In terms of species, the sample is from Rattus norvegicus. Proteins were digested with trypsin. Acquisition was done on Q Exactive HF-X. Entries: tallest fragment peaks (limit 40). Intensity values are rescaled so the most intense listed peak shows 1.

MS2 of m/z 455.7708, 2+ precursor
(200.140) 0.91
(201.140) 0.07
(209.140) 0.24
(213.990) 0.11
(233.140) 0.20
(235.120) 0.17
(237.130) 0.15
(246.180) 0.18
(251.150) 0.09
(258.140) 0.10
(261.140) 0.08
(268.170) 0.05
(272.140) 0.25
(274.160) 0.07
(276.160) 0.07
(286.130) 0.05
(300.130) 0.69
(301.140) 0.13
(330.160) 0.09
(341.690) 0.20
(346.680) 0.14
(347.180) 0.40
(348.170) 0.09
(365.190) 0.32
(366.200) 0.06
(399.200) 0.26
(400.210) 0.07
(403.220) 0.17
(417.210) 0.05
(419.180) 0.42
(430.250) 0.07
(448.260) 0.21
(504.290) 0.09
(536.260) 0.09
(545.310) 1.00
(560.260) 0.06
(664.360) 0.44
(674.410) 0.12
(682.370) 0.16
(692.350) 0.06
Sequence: no confident match
Precursor neutral mass: 909.527 Da